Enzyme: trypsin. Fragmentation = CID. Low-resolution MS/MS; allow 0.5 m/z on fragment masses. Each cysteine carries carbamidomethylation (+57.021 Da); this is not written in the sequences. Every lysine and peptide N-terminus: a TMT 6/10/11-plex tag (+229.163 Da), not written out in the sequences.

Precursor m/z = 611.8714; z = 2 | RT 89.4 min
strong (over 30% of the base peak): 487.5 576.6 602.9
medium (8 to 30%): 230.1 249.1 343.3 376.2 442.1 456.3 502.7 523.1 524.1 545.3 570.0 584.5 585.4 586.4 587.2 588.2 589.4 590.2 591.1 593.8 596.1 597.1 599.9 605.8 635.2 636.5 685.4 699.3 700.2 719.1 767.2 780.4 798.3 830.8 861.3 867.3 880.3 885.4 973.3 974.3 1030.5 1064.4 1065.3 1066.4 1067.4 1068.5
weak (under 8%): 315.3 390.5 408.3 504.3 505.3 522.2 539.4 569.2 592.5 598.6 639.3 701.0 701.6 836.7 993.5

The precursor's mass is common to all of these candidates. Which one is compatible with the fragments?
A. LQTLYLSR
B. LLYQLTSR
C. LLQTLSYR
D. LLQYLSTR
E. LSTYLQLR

Candidate C, LLQTLSYR. The b and y ions that match come to 3 for A, 4 for B, 9 for C, 6 for D and 2 for E.

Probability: 0.99
Marked peaks:
315.3,a1
343.3,b1
456.3,b2
584.5,b3
602.9,p-H2O++
639.3,y5
685.4,b4
767.2,y6
780.4,b5-H2O
798.3,b5
867.3,b6-H2O
880.3,y7
885.4,b6
1030.5,b7-H2O